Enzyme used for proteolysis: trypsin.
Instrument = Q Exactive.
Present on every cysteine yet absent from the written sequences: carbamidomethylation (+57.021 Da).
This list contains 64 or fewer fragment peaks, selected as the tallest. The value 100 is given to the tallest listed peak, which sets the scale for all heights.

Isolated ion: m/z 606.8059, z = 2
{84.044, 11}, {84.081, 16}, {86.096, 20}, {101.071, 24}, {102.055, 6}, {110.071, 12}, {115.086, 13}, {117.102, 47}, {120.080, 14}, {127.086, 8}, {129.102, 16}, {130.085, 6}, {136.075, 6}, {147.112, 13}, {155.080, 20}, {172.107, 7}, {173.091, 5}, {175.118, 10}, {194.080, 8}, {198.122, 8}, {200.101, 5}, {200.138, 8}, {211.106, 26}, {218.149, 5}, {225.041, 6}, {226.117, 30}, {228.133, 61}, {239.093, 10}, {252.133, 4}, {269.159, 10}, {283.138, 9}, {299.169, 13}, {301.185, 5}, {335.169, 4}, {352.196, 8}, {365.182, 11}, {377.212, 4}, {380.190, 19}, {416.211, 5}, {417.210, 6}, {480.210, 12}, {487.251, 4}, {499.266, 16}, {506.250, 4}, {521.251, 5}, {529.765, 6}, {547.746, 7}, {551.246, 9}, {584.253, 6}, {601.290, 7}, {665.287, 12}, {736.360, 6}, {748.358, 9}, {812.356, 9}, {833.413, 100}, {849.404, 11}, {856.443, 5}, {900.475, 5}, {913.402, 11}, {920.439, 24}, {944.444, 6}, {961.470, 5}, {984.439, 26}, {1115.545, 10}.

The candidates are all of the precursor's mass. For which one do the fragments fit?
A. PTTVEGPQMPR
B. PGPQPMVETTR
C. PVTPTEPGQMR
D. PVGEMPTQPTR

B, peptide PGPQPMVETTR. Number of matched b and y ions: 2 for A, 12 for B, 2 for C and 2 for D.

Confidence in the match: 99%
Peak identities: 84.044: immonium E-H2O, 101.071: immonium Q, 102.055: immonium E, 127.086: a2, 155.080: b2, 175.118: y1, 252.133: b3, 283.138: GPQ internal, 352.196: a4, 377.212: y3, 380.190: b4, 417.210: y7^2+, 506.250: y4, 521.251: y9-NH3^2+, 529.765: y9^2+, 736.360: y6, 833.413: y7, 944.444: y8-NH3, 961.470: y8, 1115.545: y10